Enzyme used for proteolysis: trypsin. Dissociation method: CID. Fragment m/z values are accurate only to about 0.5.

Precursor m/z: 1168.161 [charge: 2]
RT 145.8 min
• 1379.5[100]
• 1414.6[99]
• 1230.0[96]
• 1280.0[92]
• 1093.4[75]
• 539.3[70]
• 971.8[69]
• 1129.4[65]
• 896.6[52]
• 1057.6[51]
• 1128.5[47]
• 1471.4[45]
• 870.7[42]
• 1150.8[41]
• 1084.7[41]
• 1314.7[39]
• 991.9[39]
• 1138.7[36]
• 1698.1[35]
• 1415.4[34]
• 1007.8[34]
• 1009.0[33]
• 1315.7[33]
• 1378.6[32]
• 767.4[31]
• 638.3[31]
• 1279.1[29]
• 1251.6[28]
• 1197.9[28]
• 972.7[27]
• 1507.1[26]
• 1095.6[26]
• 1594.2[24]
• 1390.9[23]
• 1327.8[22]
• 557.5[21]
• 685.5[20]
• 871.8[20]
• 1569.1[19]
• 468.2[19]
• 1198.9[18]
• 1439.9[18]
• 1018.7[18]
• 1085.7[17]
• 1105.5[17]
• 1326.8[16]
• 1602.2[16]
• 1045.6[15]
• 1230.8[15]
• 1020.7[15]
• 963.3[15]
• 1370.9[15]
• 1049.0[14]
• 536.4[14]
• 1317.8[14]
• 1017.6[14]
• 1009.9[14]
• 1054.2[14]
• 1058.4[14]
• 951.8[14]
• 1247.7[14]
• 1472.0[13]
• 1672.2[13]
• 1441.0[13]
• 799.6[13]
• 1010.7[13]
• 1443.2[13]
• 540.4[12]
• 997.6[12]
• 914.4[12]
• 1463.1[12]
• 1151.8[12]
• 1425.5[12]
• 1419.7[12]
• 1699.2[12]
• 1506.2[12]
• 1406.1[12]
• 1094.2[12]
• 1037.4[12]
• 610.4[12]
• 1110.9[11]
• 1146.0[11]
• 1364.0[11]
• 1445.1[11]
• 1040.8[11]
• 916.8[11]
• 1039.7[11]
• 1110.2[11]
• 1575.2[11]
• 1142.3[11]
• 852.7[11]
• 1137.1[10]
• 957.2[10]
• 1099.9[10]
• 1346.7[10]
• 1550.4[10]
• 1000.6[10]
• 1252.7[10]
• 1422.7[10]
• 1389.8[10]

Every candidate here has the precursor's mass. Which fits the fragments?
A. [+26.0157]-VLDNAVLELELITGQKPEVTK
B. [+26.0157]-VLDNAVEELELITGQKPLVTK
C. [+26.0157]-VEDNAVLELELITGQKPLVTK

Candidate B: [+26.0157]-VLDNAVEELELITGQKPLVTK.

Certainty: high, 90%
Marked peaks: 557.5 is y5+, 685.5 is y6+, 870.7 is y8+, 971.8 is y9+, 1084.7 is y10+, 1197.9 is y11+, 1326.8 is y12+, 1439.9 is y13+, 1569.1 is y14+, 1698.1 is y15+, 991.9 is y18++, 539.3 is b5+, 638.3 is b6+, 767.4 is b7+, 896.6 is b8+, 1138.7 is b10+, 1251.6 is b11+, 852.7 is y8-H2O+, 610.4 is a6+, 540.4 is b5+ isotope, 871.8 is y8+ isotope, 972.7 is y9+ isotope, 1085.7 is y10+ isotope, 1198.9 is y11+ isotope, 1252.7 is b11+ isotope, 1441.0 is y13+ isotope, 1699.2 is y15+ isotope